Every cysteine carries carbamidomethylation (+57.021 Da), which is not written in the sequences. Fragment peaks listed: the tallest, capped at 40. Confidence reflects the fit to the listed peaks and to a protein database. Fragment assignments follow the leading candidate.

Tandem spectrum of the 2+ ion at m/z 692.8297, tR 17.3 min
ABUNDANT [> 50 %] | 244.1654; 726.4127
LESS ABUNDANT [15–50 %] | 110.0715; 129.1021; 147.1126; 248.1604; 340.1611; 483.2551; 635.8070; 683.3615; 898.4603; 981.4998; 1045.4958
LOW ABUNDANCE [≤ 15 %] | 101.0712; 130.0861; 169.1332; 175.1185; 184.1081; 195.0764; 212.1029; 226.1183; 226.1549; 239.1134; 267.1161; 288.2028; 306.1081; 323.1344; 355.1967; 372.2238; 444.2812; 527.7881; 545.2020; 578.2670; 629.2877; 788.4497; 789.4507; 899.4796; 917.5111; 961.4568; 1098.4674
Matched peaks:
147.11: y1
244.17: y2
372.22: y3
726.41: y7
898.46: y9
1045.50: y10
635.81: y12 2+
212.10: b2
340.16: b3
129.10: y1-H2O
130.09: y1-NH3
226.15: y2-H2O
355.20: y3-NH3
981.50: y10-CH4SO
195.08: b2-NH3
323.13: b3-NH3
184.11: a2
226.12: PQ internal
483.26: PGSLQ internal
545.20: PQM(ox)GD internal
101.07: imm Q
Putative peptide: NPQM(ox)GDPGSLQPK
Estimated confidence: secure
Chemical formula: C57H93N17O21S; Share of listed intensity explained: 69%; Backbone bonds with an ion: 8 of 12; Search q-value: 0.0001; Precursor neutral mass: 1383.645 Da

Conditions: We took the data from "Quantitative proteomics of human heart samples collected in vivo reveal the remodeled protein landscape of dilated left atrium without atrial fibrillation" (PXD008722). Taxonomy: Homo sapiens. Sample details: material: right atrium biopsy; clinical group: mitral valve regurgitation; fraction: 12. The proteins had been digested by trypsin. Spectra were recorded on Q Exactive using HCD fragmentation.